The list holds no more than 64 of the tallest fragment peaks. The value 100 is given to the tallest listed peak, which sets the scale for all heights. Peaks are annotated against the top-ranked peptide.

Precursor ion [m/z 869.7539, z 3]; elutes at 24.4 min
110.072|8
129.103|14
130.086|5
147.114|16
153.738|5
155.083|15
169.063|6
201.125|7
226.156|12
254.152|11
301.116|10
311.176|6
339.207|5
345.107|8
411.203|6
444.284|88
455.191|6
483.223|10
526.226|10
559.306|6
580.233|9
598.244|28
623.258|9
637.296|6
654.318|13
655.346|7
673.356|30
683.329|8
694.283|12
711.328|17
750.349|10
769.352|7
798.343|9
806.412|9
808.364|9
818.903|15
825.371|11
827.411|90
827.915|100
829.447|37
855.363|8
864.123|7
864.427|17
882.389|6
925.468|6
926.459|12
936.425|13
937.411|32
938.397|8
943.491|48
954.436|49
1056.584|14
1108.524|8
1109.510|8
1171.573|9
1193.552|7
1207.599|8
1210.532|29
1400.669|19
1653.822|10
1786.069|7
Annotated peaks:
y1: 147.11
y4: 444.28
y5: 559.31
y6: 673.36
y8: 829.45
y9: 943.49
y10: 1056.58
y14: 1400.67
y17: 1653.82
y17++: 827.41
b3: 301.12
b6: 526.23
b9: 798.34
b10: 855.36
b11: 954.44
b13: 1108.52
y1-H2O: 129.10
y1-NH3: 130.09
y6-H2O: 655.35
y9-H2O: 925.47
y9-NH3: 926.46
y17-NH3++: 818.90
b2-NH3: 169.06
b8-NH3: 694.28
b11-H2O: 936.43
b11-NH3: 937.41
internal-PG: 155.08
internal-SL: 201.13
internal-GVP: 254.15
internal-GVPG: 311.18
internal-GGDD: 345.11
internal-PAGNA: 411.20
internal-PGVGGD: 483.22
y17++ isotope: 827.92
Possible identities: {"GQDPAGNASGVPGVGGDDLNGVNDPSLK": "very high, 99%"}
Modified residues: none
Calculated monoisotopic mass: 2606.2209 Da
Mass error: +7.3 ppm
Explained intensity: 73%
Protein: Ribonucleoside-diphosphate reductase (DEACI_0682, A0A8S0VVS0)
Position in protein: 1118-1145
Measured neutral mass: 2606.240 Da
Order not fixed by the main ion series: G1-D3, P4-G6, N7-S9, P12-G13, G15-D18, G21-V22, P25-L27

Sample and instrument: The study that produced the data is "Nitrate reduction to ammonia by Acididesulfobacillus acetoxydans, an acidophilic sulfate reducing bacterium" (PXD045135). The biological source of the sample is Acididesulfobacillus acetoxydans. Sample details: strain: DSM 29876; material: cells; medium: anoxic basal medium with glycerol and yeast extract; time: mid-exponential phase; treatment: nitrate as electron acceptor (20 mM nitrate). The sample was digested using trypsin. MS2 spectra: HCD, acquired on Orbitrap Exploris 480.